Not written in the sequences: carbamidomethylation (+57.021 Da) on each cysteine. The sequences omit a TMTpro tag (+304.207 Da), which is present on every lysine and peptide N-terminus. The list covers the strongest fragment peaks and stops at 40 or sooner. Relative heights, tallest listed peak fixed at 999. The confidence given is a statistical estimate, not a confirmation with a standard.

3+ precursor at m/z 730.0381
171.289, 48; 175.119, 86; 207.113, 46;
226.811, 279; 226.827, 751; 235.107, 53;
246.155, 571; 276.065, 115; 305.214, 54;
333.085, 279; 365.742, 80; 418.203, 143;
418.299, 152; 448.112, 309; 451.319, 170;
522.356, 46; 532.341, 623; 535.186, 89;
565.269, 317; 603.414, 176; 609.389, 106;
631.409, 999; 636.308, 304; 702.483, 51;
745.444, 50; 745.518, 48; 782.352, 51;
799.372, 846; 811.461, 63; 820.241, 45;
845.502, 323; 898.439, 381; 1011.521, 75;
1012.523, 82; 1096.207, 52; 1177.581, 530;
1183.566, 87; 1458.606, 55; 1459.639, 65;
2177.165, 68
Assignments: 175.119 y_1 | 207.113 int(YA-CO) | 235.107 int(YA) | 246.155 y_2 | 276.065 int(DC) | 305.214 intact tag | 333.085 int(DCG) | 418.203 y_4 | 418.299 b_1 | 448.112 int(DCGD) | 532.341 b_2 | 565.269 y_5 | 603.414 a_3 | 631.409 b_3 | 636.308 y_6 | 782.352 y_7-NH3 | 799.372 y_7 | 845.502 b_5 | 898.439 y_8 | 1011.521 y_9 | 1012.523 y_9 isotope | 1177.581 b_8 | 1183.566 y_11
Assignment: LNVVDCGDLVYAFGDAR [high, 99%]
Mods: only the fixed ones | Monoisotopic mass: 2187.0955 Da | Precursor error: -1.4 ppm | Order not fixed by the main ion series: V4-D5, G7-D8, G14-D15

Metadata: The proteins underwent trypsin digestion. Instrument of acquisition: Orbitrap Fusion Lumos.